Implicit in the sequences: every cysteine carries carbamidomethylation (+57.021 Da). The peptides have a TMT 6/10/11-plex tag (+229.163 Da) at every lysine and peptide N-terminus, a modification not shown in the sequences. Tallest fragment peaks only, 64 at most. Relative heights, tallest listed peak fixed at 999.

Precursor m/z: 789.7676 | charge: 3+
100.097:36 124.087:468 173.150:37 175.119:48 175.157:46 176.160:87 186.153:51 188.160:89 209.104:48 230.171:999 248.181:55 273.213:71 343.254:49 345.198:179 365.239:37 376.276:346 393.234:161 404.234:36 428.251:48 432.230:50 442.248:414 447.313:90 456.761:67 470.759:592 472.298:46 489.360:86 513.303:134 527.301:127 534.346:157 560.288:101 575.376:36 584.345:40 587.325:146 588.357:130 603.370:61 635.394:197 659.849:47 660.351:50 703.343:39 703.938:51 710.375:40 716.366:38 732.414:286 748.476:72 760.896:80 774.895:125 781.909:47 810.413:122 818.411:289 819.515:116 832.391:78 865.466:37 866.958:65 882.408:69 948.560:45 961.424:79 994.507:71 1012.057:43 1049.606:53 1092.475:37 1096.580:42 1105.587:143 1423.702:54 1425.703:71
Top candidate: DSQE[Methyl]EEKTEALTSAK
Confidence in the match: 80%
Next best: DSQEE[Methyl]EKTEALTSAK (10%)
The fragments leave the site open.
Neutral mass: 2366.281 Da
Interpreted peaks, taking the likeliest candidate: cleaved tag = 230.171 | b1 = 345.198 | y1 = 376.276 | a2 = 404.234 | b2 = 432.230 | y2 = 447.313 | y3 = 534.346 | b3 = 560.288 | int(EKT) = 588.357 | y4 = 635.394 | b7^2+ = 659.849 | b7^2+ isotope = 660.351 | b4 = 703.343 | y9^2+ = 703.938 | b8^2+ = 710.375 | y5 = 748.476 | b9^2+ = 774.895 | b10^2+ = 810.413 | y6 = 819.515 | b5 = 832.391 | b11^2+ = 866.958 | y7 = 948.560 | b6 = 961.424 | y14^2+ = 1012.057 | y8 = 1049.606

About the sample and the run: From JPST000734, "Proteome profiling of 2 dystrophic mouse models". The specimen is from Mus musculus. Recorded for this sample: strain: C57BL/6 background; material: tibialis anterior muscle; health: mixed: healthy and Duchenne muscular dystrophy models; time: 80 weeks of age; multiplexed genotypes: wild type, mdx, mdx52 (3 mice each); fraction: IEF fraction 43. The digest was prepared with trypsin. How were the spectra acquired? On Q Exactive, using HCD.